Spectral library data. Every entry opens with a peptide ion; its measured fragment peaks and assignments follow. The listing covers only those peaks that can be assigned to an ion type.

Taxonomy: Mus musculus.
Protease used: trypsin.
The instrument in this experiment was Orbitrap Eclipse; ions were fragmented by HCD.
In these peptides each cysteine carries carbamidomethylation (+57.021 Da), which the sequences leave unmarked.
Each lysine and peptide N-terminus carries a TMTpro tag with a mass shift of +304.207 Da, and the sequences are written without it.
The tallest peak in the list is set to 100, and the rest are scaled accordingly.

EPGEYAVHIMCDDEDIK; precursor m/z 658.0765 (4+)
{110.07, 13.9} imm. H
{136.08, 10.2} imm. Y
{223.16, 3.3} int(HI-CO)
{245.08, 3.7} int(DE)
{251.15, 3.2} int(HI)
{284.12, 2.6} int(PGE)
{305.22, 4.5} whole tag
{308.17, 2.3} int(AVH)
{391.09, 3.4} int(CDD)
{406.26, 2.8} a(1)
{434.26, 27.6} b(1)
{451.32, 100.0} y(1)
{564.41, 16.1} y(2)
{588.33, 6.0} b(3)
{594.31, 31.1} b(8)++
{650.85, 16.5} b(9)++
{679.43, 11.1} y(3)
{716.37, 7.8} b(10)++
{717.38, 22.7} b(4)
{796.38, 3.2} b(11)++
{853.90, 5.6} b(12)++
{880.44, 6.0} b(5)
{911.41, 10.0} b(13)++
{951.48, 17.7} b(6)
{975.93, 2.9} b(14)++
{1033.45, 11.9} b(15)++
{1050.54, 31.9} b(7)
{1187.60, 3.8} b(8)
How sure: 0.99

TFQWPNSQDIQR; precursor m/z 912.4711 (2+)
{175.12, 24.7} y(1)
{286.15, 8.6} y(2)-NH3
{303.18, 9.4} y(2)
{305.21, 11.7} whole tag
{378.27, 10.1} a(1)
{406.26, 34.7} b(1)
{416.26, 79.2} y(3)
{531.29, 14.3} y(4)
{542.22, 20.0} int(PNSQD)
{553.33, 23.7} b(2)
{653.39, 20.4} a(3)
{681.39, 71.2} b(3)
{746.38, 13.0} y(6)
{839.47, 27.2} a(4)
{867.47, 40.6} b(4)
{903.96, 11.1} precursor-NH3++
{940.45, 16.8} y(8)-NH3
{957.47, 100.0} y(8)
{1143.55, 39.6} y(9)
{1254.58, 13.5} y(10)-NH3
{1271.61, 19.3} y(10)
{1408.68, 8.8} b(9)
{1418.68, 43.5} y(11)
How sure: 0.99

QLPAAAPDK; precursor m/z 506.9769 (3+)
{141.10, 4.4} int(PA-CO)
{169.10, 6.6} int(PA)
{185.09, 3.8} int(PD-CO)
{213.09, 3.7} int(PD)
{240.13, 7.6} int(PAA)
{305.21, 6.3} whole tag
{332.20, 27.6} y(3)++
{405.28, 3.4} a(1)
{433.27, 42.9} b(1)
{451.32, 31.8} y(1)
{518.36, 7.9} a(2)
{546.36, 100.0} b(2)
{548.34, 1.5} y(2)-H2O
{566.35, 41.5} y(2)
{643.41, 2.6} b(3)
{663.40, 53.9} y(3)
{686.45, 6.1} a(4)
{714.45, 36.7} b(4)
{734.44, 4.6} y(4)
{757.49, 3.5} a(5)
{785.48, 20.8} b(5)
{805.47, 1.6} y(5)
{828.53, 1.5} a(6)
{856.52, 7.9} b(6)
How sure: 0.99

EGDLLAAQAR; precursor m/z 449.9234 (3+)
{115.09, 2.0} int(AA-CO)
{143.08, 1.8} int(AA)
{157.13, 1.9} int(LA-CO)
{158.09, 3.9} y(1)-NH3
{175.12, 9.0} y(1)
{185.13, 1.7} int(LA)
{200.10, 3.6} int(AQ)
{229.13, 4.2} y(2)-NH3
{246.16, 3.5} y(2)
{271.14, 4.7} int(AAQ)
{305.21, 4.0} whole tag
{342.18, 1.2} int(AAQA)
{357.19, 3.3} y(3)-NH3
{374.22, 8.4} y(3)
{428.23, 2.1} y(4)-NH3
{434.26, 6.8} b(1)
{445.25, 26.5} y(4)
{473.27, 1.2} b(2)-H2O
{491.28, 4.8} b(2)
{499.26, 2.7} y(5)-NH3
{516.29, 66.5} y(5)
{606.31, 100.0} b(3)
{629.37, 14.4} y(6)
{691.40, 7.4} a(4)
{719.39, 41.2} b(4)
{832.47, 3.1} b(5)
How sure: 0.99

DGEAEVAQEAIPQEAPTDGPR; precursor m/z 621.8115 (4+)
{200.10, 12.1} int(AQ)
{201.09, 10.5} int(EA)
{226.12, 20.7} int(PQ)
{258.11, 13.0} int(QE)
{321.66, 10.7} y(6)++
{329.15, 20.7} int(AQE)
{329.19, 59.4} y(3)
{355.16, 19.6} int(PQE)
{400.18, 6.6} int(AQEA)
{420.24, 7.0} b(1)
{426.20, 8.5} int(PQEA)
{477.26, 5.8} b(2)
{534.26, 11.9} y(10)++
{545.27, 10.3} y(5)
{606.31, 35.4} b(3)
{642.32, 52.9} y(6)
{677.34, 37.2} b(4)
{713.36, 20.2} y(7)
{778.39, 8.6} a(5)
{806.39, 100.0} b(5)
{842.40, 21.7} y(8)
{905.45, 28.4} b(6)
{970.46, 6.8} y(9)
{976.49, 17.8} b(7)
{1067.51, 51.4} y(10)
How sure: 0.99